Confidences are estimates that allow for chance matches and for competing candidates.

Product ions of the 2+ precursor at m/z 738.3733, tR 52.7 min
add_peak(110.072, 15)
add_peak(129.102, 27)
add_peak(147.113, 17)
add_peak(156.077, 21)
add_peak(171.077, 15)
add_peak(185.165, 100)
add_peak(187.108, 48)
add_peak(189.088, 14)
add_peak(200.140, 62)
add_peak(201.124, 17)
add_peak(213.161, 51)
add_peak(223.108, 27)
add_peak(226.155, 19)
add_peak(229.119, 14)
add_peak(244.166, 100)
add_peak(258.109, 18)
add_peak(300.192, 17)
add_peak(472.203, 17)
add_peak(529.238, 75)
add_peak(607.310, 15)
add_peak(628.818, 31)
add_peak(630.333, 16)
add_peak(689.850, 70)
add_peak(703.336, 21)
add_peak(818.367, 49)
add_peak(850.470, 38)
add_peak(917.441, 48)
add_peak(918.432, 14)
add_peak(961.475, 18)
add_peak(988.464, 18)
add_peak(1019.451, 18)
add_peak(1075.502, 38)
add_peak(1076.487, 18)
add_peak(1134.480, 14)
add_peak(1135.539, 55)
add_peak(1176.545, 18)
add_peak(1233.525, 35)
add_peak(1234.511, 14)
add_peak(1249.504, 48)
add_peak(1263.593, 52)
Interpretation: LVSTSAVDNNEAQK
P(correct): 99%
Alternative assignments: none found
Modifications: none
Molecular formula: C60H102N18O25
Theoretical neutral mass: 1474.7264 Da
Error: +3.9 ppm
Bonds covered: 8 of 13
Protein's organism: Homo sapiens
Observed mass: 1474.732 Da
Peak identities: 147.113 is y1, 703.336 is y6, 818.367 is y7, 917.441 is y8, 988.464 is y9, 1075.502 is y10, 1176.545 is y11, 1263.593 is y12, 213.161 is b2, 300.192 is b3, 129.102 is y1-H2O, 185.165 is a2

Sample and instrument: Sample species: Homo sapiens. Recorded for this sample: material: cultured cells; method: SILAC triplex (light, medium, heavy), Q Exactive HCD DDA; mixed cell types: embryonic stem cells, embryonic stem cell-derived MSC, bone marrow-derived MSC; extract: chromatin-bound protein fraction; fraction: 1. The fragmentation method was HCD.